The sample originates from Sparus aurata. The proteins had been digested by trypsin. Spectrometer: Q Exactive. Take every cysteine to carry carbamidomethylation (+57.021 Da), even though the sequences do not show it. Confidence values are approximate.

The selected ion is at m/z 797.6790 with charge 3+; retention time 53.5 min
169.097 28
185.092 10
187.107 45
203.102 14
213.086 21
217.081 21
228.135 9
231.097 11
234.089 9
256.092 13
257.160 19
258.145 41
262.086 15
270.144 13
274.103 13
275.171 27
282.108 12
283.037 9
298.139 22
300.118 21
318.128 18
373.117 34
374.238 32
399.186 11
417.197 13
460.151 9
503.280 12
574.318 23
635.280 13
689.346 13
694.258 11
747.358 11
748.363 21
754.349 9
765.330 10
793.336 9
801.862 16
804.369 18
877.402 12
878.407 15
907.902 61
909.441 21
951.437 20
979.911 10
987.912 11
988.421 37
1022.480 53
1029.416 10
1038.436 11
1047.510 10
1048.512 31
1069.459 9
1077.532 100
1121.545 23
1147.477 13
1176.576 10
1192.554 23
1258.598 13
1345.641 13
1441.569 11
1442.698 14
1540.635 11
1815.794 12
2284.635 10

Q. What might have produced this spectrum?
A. VSETCPDCPSHVAFDN[Deamidated]AEVQK
How sure: 99%

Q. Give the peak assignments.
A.
| m/z | ion |
|---|---|
| 275.171 | y2 |
| 374.238 | y3 |
| 503.280 | y4 |
| 574.318 | y5 |
| 689.346 | y6 |
| 804.369 | y7 |
| 951.437 | y8 |
| 1022.480 | y9 |
| 1121.545 | y10 |
| 1258.598 | y11 |
| 1345.641 | y12 |
| 1442.698 | y13 |
| 801.862 | y14(2+) |
| 907.902 | y16(2+) |
| 987.912 | y17(2+) |
| 1038.436 | y18(2+) |
| 187.107 | b2 |
| 417.197 | b4 |
| 257.160 | y2-H2O |
| 258.145 | y2-NH3 |
| 169.097 | b2-H2O |
| 298.139 | b3-H2O |
| 399.186 | b4-H2O |
| 185.092 | int(PS) |
| 203.102 | int(ET-CO) |
| 213.086 | int(PD) |
| 217.081 | int(SE) |
| 228.135 | int(VQ) |
| 231.097 | int(ET) |
| 234.089 | int(TC-CO) |
| 262.086 | int(TC) |
| 300.118 | int(SET-H2O) |
| 318.128 | int(SET) |
| 373.117 | int(CPD) |
| 460.151 | int(DCPS) |
| 694.258 | int(PDCPSH) |

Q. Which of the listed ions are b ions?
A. b2 and b4.

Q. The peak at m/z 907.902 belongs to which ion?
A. m/z 907.902: y16(2+), the last 16 residues (PDCPSHVAFDNAEVQK), charge 2+.